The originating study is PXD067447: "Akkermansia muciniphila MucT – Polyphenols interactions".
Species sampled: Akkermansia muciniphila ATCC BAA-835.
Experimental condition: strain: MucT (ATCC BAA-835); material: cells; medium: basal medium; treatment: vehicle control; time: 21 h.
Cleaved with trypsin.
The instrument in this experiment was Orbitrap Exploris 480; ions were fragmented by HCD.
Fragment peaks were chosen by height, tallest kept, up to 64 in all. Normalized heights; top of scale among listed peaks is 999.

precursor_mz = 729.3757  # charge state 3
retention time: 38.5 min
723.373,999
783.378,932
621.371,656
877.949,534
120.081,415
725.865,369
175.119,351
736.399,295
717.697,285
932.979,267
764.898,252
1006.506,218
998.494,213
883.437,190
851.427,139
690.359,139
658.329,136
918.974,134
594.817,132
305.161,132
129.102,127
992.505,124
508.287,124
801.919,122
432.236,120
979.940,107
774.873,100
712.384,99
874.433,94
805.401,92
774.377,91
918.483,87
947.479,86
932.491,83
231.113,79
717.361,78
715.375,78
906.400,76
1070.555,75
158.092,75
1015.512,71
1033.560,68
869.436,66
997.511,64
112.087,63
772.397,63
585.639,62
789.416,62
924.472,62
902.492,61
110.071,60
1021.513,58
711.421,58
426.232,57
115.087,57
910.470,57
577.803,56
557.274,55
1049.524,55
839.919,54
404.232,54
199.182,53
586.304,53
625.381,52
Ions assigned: 175.119 y1+; 508.287 y4+; 621.371 y5+; 736.399 y6+; 851.427 y7+; 998.494 y8+; 577.803 y9++; 764.898 y12++; 877.949 y14++; 432.236 b3+; 658.329 b5+; 805.401 b6+; 918.483 b7+; 594.817 b9++; 725.865 b11++; 783.378 b12++; 839.919 b13++; 883.437 b14++; 932.979 b15++; 1006.506 b16++; 158.092 y1-NH3+; 305.161 y2-NH3+; 404.232 y3-NH3+; 869.436 y14-NH3++; 947.479 y15-NH3++; 586.304 b9-NH3++; 774.377 b12-H2O++; 774.873 b12-NH3++; 874.433 b14-H2O++; 723.373 p-H2O+++; 112.087 imm(R-NH3); 120.081 imm(F)
Proposed peptide: QFRPEFLNRFDDISVFR
Estimated confidence: 0.99
Modified residues: none | Calculated mass: 2185.1069 Da | Precursor mass error: -0.7 ppm | Matched intensity: 74% | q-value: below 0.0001 | Source protein: ATPase AAA-2 domain protein (Amuc_0059, B2ULB6) | Residues: 726-742 | Protein's organism: Akkermansia muciniphila | Measured neutral mass: 2185.105 Da | Stretches of unproven order: Q1-R3, P4-E5